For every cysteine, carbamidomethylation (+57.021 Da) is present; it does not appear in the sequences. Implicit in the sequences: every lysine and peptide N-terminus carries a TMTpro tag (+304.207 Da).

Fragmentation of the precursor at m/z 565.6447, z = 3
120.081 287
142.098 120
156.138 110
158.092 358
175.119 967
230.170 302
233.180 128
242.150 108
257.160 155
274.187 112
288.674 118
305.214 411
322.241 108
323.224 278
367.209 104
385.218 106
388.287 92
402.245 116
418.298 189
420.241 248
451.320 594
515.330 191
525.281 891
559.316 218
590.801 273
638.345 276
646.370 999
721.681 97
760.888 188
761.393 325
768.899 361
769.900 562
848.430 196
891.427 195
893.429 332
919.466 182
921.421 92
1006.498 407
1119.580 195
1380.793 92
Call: DRLSASDMLQVR
Conf.: high, 99%
Lower-ranked matches: none in contention
Precursor error: +1.0 ppm
Share of listed intensity explained: 62%
Backbone bonds with an ion: 11 of 11
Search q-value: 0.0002
Protein's organism: Rattus norvegicus
Measured neutral mass: 1693.912 Da
Ions assigned:
175.119  y1
274.187  y2
402.245  y3
515.330  y4
646.370  y5
761.393  y6
848.430  y7
919.466  y8
1006.498  y9
1119.580  y10
638.345  y11++
420.241  b1
288.674  b2++
525.281  b7++
590.801  b8++
158.092  y1-NH3
257.160  y2-NH3
385.218  y3-NH3
559.316  b2-NH3
242.150  internal LQ
305.214  cleaved tag

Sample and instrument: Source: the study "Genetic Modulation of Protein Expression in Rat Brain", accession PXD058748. Organism(s): Rattus norvegicus. Sample conditions: material: whole brain. Protease for the digest: trypsin. Acquisition details: instrument Orbitrap Fusion, fragmentation HCD.